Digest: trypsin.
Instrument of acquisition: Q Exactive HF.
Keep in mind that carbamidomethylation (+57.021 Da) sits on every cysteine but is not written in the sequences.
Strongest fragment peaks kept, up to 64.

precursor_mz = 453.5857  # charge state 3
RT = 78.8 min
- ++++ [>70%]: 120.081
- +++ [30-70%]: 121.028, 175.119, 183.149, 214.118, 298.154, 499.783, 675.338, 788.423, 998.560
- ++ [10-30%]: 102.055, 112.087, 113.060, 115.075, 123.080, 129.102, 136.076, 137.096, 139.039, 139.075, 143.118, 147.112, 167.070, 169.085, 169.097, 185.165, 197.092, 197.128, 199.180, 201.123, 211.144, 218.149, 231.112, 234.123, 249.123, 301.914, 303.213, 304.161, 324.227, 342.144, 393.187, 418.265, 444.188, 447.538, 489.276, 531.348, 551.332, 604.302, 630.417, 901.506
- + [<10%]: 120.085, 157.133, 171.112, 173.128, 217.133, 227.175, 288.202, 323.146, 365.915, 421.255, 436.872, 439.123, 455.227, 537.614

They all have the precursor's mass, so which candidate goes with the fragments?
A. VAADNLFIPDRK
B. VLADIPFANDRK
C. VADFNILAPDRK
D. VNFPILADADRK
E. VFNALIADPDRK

D, which is VNFPILADADRK. b and y ions that find a matching peak: 3 for A, 2 for B, 3 for C, 10 for D and 4 for E.

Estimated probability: 99%
Interpreted peaks: {"Imm-F": 120.081, "y7": 788.423, "y6": 675.338, "y9++": 499.783, "b2": 214.118, "y9": 998.560, "y5": 604.302, "y1-H2O": 129.102, "b2-NH3": 197.092, "y8": 901.506, "y1": 147.112, "y4": 489.276, "int(PIL)": 324.227, "y2": 303.213, "Imm-R-NH3": 112.087}